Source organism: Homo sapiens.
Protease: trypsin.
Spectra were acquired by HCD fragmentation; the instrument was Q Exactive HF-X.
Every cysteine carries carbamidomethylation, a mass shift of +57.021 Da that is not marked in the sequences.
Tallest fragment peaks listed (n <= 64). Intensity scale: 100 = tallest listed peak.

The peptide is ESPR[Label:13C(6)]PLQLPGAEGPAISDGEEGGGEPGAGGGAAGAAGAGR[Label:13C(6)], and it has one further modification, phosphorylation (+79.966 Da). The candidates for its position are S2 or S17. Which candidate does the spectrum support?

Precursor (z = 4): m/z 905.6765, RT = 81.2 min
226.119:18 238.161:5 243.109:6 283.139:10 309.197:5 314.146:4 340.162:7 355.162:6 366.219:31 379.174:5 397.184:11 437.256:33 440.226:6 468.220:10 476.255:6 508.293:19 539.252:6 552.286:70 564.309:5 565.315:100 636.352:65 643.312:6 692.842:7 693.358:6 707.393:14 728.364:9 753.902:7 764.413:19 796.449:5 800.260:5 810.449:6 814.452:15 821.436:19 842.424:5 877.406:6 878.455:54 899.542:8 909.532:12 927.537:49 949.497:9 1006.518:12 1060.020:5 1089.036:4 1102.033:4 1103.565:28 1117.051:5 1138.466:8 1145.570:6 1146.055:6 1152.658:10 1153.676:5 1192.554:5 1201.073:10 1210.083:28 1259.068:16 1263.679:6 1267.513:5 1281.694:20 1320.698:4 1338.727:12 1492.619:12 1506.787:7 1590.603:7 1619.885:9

The modification is on S17: ESPR[Label:13C(6)]PLQLPGAEGPAIS[Phospho]DGEEGGGEPGAGGGAAGAAGAGR[Label:13C(6)]. A fit to b7 at 814.452, b8 at 927.537 and b12 at 1281.694 is obtained with S17 and not with S2.

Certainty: secure, 99%
Peaks accounted for: y7 at 565.315, y15++ at 552.286, y8 at 636.352, y12 at 878.455, b8 at 927.537, y5 at 437.256, y4 at 366.219, y15 at 1103.565, b25-H3PO4++ at 1210.083, b12 at 1281.694, y11 at 821.436, y6 at 508.293, y10 at 764.413, int PGA at 226.119, b25++ at 1259.068, b7 at 814.452, y9 at 707.393, y14 at 1006.518, b13 at 1338.727, b8-H2O at 909.532, int PGAGGG at 397.184, b11 at 1152.658, int PGAG at 283.139, y13 at 949.497, b16 at 1619.885, a8 at 899.542, b15++ at 753.902, b15 at 1506.787, int PGAGG at 340.162, b16++ at 810.449, int GAGG at 243.109, int PGAE at 355.162, b4 at 476.255, b24-H3PO4++ at 1145.570, b12-H2O at 1263.679, b21-H3PO4++ at 1060.020, b23-H3PO4++ at 1117.051, b7-H2O at 796.449, y3 at 309.197, y2 at 238.161, b13-H2O at 1320.698